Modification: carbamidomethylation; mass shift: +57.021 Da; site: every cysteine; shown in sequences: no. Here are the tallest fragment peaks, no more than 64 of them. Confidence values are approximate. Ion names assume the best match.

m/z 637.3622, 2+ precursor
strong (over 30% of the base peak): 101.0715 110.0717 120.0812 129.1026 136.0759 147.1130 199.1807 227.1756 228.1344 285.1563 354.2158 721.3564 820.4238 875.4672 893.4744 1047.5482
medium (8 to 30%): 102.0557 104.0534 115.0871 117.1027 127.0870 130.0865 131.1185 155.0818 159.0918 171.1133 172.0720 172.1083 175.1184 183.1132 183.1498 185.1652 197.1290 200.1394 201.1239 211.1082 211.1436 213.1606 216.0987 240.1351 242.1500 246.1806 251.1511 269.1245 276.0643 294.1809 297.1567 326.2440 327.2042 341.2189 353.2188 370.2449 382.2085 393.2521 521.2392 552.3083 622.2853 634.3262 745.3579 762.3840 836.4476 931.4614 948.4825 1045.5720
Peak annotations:
b2	227.1756
a2	199.1807
y6	721.3564
y1	147.1130
y7	820.4238
y1-H2O	129.1026
immonium Q	101.0715
y9	1047.5482
y8	948.4825
y5	622.2853
y1-NH3	130.0865
y8-NH3	931.4614
int VQV	327.2042
int LVQ	341.2189
immonium E	102.0557
b3	326.2440
immonium M	104.0534
Sequence: LLVQVVSQMEK, probability 0.99
Modified residues: none | Bonds covered: 6 of 10 | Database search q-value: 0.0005 | Neutral mass: 1272.710 Da | Specificity: one end was not made by the enzyme | Stretches of unproven order: S7-E10

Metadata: Peptides were generated by digestion with trypsin. The method of fragmentation was HCD.